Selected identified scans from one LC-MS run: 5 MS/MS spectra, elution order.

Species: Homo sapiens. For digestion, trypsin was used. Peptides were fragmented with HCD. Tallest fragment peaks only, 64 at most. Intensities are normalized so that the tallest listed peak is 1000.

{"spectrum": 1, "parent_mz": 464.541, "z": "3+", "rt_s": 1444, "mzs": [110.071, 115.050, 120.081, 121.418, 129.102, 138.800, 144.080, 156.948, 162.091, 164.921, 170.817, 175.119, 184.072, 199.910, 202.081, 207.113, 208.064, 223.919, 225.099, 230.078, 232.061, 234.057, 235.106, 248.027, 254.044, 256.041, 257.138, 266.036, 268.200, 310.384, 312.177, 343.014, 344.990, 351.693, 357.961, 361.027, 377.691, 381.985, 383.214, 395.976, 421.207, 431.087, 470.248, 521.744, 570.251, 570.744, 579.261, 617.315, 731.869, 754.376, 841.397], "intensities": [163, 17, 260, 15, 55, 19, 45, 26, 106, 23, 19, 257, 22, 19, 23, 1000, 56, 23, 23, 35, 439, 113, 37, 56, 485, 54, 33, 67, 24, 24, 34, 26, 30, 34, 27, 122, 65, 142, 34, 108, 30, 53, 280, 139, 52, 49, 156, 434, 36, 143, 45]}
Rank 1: SFN[Deamidated]NSSHFSAHR (prob. 98%)
Calculated mass: 1390.6014 Da; Intensity explained: 59%; Stretches of unproven order: S1-F2, N4-S5
Matched peaks: 110.071 = imm. H | 120.081 = imm. F | 175.119 = y1 | 184.072 = NS-H2O internal | 202.081 = NS internal | 207.113 = a2 | 225.099 = SH internal | 230.078 = N[Deamidated]N internal | 235.106 = b2 | 312.177 = y2 | 377.691 = y6++ | 383.214 = y3 | 421.207 = y7++ | 470.248 = y4 | 521.744 = y9++ | 570.251 = y10-H2O++ | 570.744 = y10-NH3++ | 579.261 = y10++ | 617.315 = y5 | 754.376 = y6 | 841.397 = y7

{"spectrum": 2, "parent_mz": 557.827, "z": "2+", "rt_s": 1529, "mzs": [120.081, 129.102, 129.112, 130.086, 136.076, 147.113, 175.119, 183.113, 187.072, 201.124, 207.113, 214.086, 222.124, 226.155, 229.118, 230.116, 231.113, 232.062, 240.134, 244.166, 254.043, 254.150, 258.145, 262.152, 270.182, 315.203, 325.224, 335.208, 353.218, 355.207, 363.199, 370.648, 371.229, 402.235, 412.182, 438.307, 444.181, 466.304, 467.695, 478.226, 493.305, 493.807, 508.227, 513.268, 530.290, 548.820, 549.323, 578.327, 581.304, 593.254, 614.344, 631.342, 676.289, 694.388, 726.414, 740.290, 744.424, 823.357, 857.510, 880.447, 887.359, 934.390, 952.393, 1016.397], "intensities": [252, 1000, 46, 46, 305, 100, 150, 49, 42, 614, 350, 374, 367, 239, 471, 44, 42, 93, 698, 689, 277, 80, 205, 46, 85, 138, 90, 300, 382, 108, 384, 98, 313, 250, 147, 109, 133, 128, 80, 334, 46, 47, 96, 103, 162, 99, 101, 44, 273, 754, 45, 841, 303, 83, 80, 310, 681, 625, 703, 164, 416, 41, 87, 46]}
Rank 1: EKLLTQSAPK (prob. 99%)
Calculated mass: 1113.6394 Da; Intensity explained: 45%; Stretches of unproven order: none
Matched peaks: 129.102 = y1-H2O | 130.086 = y1-NH3 | 147.113 = y1 | 226.155 = y2-H2O | 240.134 = b2-H2O | 244.166 = y2 | 258.145 = b2 | 315.203 = y3 | 353.218 = b3-H2O | 371.229 = b3 | 402.235 = y4 | 466.304 = b4-H2O | 493.305 = y9++ | 493.807 = y9++ M+1 | 513.268 = y5-NH3 | 530.290 = y5 | 548.820 = parent-H2O++ | 549.323 = parent-H2O++ M+1 | 631.342 = y6 | 726.414 = y7-H2O | 744.424 = y7 | 857.510 = y8

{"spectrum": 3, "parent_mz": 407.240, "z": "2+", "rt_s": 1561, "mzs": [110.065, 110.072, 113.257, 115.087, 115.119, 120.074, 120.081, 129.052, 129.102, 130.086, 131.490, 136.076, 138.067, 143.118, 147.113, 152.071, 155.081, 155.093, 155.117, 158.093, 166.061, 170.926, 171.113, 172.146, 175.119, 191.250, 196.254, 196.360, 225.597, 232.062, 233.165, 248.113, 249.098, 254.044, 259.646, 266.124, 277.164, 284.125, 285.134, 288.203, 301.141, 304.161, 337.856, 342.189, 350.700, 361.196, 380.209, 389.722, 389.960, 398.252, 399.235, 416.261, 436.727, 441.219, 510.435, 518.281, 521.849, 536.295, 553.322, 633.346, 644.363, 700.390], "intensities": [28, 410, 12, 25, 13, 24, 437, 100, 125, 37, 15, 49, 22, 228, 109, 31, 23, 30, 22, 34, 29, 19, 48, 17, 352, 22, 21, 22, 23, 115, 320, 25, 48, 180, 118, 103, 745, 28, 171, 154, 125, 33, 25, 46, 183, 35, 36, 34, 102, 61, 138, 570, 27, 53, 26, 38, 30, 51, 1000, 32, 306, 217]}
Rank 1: IFHQLR (prob. 99%)
Calculated mass: 812.4657 Da; Intensity explained: 67%; Stretches of unproven order: none
Matched peaks: 110.072 = imm. H | 120.081 = imm. F | 158.093 = y1-NH3 | 175.119 = y1 | 233.165 = a2 | 266.124 = HQ internal | 277.164 = y4++ | 285.134 = FH internal | 288.203 = y2 | 342.189 = y5-NH3++ | 350.700 = y5++ | 380.209 = b3-H2O | 398.252 = y3-H2O | 399.235 = y3-NH3 | 416.261 = y3 | 536.295 = y4-NH3 | 553.322 = y4 | 700.390 = y5

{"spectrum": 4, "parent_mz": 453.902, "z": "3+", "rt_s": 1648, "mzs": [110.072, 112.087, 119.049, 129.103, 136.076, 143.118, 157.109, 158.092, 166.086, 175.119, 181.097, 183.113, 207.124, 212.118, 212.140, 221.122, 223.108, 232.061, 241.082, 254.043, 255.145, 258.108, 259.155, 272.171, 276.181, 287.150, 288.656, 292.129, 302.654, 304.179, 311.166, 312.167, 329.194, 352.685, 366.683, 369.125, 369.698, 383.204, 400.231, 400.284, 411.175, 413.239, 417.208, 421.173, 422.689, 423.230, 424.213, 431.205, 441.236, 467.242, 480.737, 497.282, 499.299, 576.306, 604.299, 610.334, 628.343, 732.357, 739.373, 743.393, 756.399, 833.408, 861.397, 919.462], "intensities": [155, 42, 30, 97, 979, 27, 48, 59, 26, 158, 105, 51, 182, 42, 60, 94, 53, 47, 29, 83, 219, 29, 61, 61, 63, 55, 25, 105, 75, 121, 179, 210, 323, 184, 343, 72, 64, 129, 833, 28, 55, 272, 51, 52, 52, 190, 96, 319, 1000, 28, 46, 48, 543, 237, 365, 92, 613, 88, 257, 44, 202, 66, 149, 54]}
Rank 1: RFHYQEVAGPR (prob. 99%)
Calculated mass: 1358.6844 Da; Intensity explained: 83%; Stretches of unproven order: R1-F2
Matched peaks: 110.072 = imm. H | 112.087 = imm. R-NH3 | 136.076 = imm. Y | 157.109 = y1-H2O | 158.092 = y1-NH3 | 175.119 = y1 | 212.118 = b3-H2O++ | 221.122 = b3++ | 255.145 = y2-NH3 | 258.108 = QE internal | 272.171 = y2 | 276.181 = a2 | 287.150 = b2-NH3 | 292.129 = YQ internal | 302.654 = b4++ | 304.179 = b2 | 312.167 = y3-NH3 | 329.194 = y3 | 366.683 = b5++ | 369.698 = y7-H2O++ | 383.204 = y4-NH3 | 400.231 = y4 | 413.239 = a3 | 421.173 = YQE internal | 422.689 = b6-NH3++ | 424.213 = b3-NH3 | 431.205 = b6++ | 441.236 = b3 | 480.737 = b7++ | 499.299 = y5 | 576.306 = a4 | 604.299 = b4 | 610.334 = y6-H2O | 628.343 = y6 | 732.357 = b5 | 739.373 = y7-NH3 | 756.399 = y7 | 833.408 = a6 | 861.397 = b6 | 919.462 = y8

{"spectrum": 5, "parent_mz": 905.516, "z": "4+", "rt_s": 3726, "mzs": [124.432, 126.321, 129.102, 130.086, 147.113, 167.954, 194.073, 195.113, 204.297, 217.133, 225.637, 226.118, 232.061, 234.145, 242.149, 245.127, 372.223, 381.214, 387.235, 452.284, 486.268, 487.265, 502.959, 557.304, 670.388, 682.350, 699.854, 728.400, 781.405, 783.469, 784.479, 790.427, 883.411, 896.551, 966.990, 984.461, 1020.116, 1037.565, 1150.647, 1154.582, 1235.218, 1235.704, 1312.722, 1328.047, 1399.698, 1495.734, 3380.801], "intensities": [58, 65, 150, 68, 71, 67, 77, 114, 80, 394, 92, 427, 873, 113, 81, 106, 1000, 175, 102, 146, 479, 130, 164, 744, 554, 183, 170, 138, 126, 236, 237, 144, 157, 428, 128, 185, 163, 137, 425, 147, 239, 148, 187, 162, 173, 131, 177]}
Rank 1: VKLQPPSGTELPAFNPIVHPSAITQVLLLANPQK as its M+1 isotope (prob. 90%)
Calculated mass: 3617.0345 Da; Intensity explained: 52%; Stretches of unproven order: V1-E10, P12-N15, P16-V26, P32-Q33
Matched peaks: 129.102 = y1-H2O | 130.086 = y1-NH3 | 147.113 = y1 | 195.113 = PP internal | 226.118 = QP internal | 242.149 = LQ internal | 372.223 = y3 | 452.284 = b4-NH3 | 486.268 = y4 | 557.304 = y5 | 670.388 = y6 | 783.469 = y7 | 784.479 = y7 M+1 | 790.427 = b15++ | 896.551 = y8 | 1037.565 = b10 | 1150.647 = b11